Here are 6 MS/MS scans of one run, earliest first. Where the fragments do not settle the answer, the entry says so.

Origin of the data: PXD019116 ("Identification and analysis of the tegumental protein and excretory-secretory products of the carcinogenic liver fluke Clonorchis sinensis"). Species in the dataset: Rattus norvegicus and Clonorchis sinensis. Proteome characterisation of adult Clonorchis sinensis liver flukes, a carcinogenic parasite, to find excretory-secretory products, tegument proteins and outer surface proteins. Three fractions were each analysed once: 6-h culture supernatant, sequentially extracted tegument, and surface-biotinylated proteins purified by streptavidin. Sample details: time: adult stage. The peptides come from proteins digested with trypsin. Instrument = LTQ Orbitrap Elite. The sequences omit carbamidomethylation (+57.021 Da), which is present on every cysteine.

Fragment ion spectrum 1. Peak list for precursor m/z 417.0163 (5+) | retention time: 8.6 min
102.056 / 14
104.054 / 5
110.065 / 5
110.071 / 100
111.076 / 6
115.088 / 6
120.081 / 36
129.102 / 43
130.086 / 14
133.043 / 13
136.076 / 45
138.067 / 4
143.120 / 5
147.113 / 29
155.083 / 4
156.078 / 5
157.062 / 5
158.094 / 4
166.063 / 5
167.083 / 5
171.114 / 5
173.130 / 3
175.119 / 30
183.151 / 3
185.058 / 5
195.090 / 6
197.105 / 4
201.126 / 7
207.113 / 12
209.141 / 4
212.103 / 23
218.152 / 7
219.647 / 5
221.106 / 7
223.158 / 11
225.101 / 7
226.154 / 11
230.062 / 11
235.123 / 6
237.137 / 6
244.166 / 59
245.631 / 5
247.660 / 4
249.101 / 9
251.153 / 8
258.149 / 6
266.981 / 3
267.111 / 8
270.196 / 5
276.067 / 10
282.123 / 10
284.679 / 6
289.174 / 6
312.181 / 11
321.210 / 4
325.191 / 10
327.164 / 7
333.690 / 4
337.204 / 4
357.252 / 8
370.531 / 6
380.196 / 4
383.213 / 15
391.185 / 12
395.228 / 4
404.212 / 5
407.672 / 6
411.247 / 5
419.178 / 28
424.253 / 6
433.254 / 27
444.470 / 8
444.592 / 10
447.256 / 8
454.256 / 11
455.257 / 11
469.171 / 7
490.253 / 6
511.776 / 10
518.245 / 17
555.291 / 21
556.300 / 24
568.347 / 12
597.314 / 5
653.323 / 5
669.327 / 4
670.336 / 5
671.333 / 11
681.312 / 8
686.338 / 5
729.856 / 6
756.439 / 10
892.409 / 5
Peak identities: {"y1 +K": 147.113, "y2 +P": 244.166, "y3 +I": 357.252, "y4++ +H": 247.660, "y5++ +E": 312.181, "b7": 756.439, "b8++ +H": 447.256, "b9++ +E": 511.776, "b10++ +S": 555.291, "b10+++": 370.531, "b13++ +FSD": 729.856, "y1-H2O": 129.102, "y1-NH3": 130.086, "y7-H2O++": 404.212, "internal EHI": 380.196, "internal SDEH": 469.171, "Imm-E": 102.056, "Imm-H": 110.071, "Imm-F": 120.081, "Imm-H isotope": 111.076}
Hits:
  SKRPTVSHESFSDEHIPK - 95%
Error: +5.4 ppm | Bond coverage: 9 of 17

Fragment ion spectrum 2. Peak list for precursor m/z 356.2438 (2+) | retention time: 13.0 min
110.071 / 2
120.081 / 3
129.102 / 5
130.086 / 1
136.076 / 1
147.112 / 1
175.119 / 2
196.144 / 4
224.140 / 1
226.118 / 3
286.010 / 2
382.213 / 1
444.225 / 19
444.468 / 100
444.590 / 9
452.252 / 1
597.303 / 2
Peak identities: {"y1 +K": 147.112, "b3 +GPA": 226.118, "y1-H2O": 129.102, "y1-NH3": 130.086}
Hits:
  GPALLIK - 40%

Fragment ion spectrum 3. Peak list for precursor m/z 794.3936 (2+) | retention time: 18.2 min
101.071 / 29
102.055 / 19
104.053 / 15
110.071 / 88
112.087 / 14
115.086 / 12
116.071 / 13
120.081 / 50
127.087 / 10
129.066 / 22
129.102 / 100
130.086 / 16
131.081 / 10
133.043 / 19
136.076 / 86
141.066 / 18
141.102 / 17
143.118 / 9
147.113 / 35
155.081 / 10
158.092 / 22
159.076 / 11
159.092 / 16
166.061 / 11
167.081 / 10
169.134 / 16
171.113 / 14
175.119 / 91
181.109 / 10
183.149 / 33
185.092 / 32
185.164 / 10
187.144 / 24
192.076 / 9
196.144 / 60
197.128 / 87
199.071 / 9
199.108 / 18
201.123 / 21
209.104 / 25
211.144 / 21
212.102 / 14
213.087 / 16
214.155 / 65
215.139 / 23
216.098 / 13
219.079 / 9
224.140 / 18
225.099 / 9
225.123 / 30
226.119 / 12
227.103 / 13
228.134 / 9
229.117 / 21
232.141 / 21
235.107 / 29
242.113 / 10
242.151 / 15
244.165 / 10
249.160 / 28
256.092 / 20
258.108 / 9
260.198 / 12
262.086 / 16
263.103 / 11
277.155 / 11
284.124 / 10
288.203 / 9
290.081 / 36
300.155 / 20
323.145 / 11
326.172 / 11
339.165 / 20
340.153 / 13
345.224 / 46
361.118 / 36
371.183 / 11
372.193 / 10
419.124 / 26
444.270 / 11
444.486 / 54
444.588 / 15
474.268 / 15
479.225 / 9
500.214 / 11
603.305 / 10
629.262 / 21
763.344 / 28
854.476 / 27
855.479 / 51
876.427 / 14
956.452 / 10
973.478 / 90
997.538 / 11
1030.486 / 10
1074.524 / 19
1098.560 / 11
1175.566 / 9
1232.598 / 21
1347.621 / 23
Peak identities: {"y1 +R": 175.119, "y2 +I": 288.203, "y3 +G": 345.224, "y9": 997.538, "b2 +CE": 290.081, "b3 +A": 361.118, "y1-NH3": 158.092, "a1": 133.043, "a2": 262.086, "Imm-Q": 101.071, "Imm-E": 102.055, "Imm-M": 104.053, "Imm-R-NH3": 112.087}
Hits:
  CEAMVVVNPQDGIR - 45%

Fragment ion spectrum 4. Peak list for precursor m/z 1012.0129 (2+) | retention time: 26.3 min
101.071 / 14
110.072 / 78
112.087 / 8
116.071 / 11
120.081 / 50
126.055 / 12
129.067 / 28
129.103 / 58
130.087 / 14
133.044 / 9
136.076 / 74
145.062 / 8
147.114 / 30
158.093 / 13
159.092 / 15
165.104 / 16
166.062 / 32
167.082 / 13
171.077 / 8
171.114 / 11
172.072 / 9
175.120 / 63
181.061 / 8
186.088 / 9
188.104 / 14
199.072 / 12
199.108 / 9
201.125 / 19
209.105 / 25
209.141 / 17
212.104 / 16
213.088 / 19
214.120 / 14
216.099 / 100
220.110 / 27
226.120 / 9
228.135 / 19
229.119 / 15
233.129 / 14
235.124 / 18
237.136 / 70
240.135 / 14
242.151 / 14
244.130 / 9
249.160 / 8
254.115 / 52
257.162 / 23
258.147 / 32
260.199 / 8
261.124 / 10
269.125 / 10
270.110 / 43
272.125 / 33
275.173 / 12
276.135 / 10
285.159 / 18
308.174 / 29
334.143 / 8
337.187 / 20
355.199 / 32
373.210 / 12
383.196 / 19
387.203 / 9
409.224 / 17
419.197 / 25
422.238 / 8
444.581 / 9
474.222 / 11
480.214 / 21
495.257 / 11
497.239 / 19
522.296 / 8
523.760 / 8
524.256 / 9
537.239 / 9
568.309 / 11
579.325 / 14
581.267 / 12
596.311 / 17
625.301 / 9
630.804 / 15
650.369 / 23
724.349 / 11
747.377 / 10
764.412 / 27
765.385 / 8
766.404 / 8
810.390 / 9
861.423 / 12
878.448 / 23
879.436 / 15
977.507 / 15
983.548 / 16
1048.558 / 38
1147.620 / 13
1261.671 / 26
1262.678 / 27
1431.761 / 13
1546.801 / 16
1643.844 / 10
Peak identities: {"y1 +R": 175.120, "y5": 579.325, "y6 +A": 650.369, "y8 +GG": 764.412, "y16": 1546.801, "b2 +HA": 209.105, "y1-NH3": 158.093, "y8-NH3": 747.377, "y11-H2O++": 522.296, "y18-NH3": 1643.844, "Imm-Q": 101.071, "Imm-H": 110.072, "Imm-R-NH3": 112.087, "Imm-Y": 136.076}
Hits:
  HAPGGGGGQRSLSPGGAALGYR - 65%

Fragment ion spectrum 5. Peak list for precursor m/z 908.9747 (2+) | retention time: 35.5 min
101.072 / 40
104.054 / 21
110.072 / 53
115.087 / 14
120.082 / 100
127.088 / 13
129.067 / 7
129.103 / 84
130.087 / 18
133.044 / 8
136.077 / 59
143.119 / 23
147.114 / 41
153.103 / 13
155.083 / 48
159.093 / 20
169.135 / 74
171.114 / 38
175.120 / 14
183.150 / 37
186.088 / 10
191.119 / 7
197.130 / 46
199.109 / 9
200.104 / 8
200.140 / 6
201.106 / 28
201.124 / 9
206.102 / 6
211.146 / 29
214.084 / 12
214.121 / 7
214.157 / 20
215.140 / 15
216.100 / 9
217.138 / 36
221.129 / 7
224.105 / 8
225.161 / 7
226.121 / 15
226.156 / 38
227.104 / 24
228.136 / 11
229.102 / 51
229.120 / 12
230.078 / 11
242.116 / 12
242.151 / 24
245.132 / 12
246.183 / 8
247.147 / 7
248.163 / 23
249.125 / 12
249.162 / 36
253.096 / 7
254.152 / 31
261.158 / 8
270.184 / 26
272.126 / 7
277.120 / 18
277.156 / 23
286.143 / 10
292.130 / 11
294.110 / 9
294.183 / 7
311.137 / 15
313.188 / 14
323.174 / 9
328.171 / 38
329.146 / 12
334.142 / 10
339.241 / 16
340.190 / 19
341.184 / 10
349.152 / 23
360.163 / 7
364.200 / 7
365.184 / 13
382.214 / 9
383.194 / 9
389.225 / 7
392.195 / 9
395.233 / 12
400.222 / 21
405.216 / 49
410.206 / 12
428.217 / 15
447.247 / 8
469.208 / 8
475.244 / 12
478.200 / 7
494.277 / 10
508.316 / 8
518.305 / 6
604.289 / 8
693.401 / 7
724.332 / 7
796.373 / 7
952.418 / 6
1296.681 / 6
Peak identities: no assignments
Hits: unknown

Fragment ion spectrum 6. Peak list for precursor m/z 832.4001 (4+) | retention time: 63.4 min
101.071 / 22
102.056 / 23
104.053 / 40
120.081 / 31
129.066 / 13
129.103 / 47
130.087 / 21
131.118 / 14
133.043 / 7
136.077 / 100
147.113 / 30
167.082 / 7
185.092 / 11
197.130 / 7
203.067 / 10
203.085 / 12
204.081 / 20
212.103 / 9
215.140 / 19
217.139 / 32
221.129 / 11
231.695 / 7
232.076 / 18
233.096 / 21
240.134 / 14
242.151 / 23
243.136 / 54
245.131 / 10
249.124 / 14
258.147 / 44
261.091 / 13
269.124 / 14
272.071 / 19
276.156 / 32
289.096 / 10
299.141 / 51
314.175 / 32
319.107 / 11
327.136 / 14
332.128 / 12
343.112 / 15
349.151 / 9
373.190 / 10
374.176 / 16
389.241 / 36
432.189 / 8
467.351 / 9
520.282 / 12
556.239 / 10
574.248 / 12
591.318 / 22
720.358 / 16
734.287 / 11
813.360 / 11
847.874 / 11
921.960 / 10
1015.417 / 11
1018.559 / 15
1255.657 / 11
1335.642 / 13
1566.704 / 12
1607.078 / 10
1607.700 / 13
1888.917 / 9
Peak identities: {"y1 +K": 147.113, "y2 +E": 276.156, "y3 +L": 389.241, "y4 +M": 520.282, "y5 +A": 591.318, "y6 +E": 720.358, "y9 +GKL": 1018.559, "y12 +SDD": 1335.642, "y14 +CA": 1566.704, "b2 +YY": 327.136, "y1-H2O": 129.103, "y1-NH3": 130.087, "y2-H2O": 258.147, "b7-H2O": 813.360, "b9-H2O": 1015.417, "a2": 299.141, "internal DS": 203.067, "internal AM": 203.085, "internal CA-CO": 204.081, "internal LE-CO": 215.140, "internal ML-CO": 217.139, "internal TF-CO": 221.129, "internal CA": 232.076, "internal EM-CO": 233.096, "internal LQ": 242.151, "internal LE": 243.136, "internal ML": 245.131, "internal TF": 249.124, "internal EM": 261.091, "internal QC": 289.096, "internal CAS": 319.107, "internal EAM": 332.128, "internal YGQ": 349.151, "internal MLQ": 373.190, "internal LEM": 374.176, "Imm-Q": 101.071, "Imm-E": 102.056, "Imm-M": 104.053, "Imm-F": 120.081, "Imm-C(cam)": 133.043, "Imm-Y": 136.077}
Hits:
  YYGQTFADSILEMLQCASDDGKLEAMLEK - 90%
Error: +15.6 ppm | Bond coverage: 10 of 28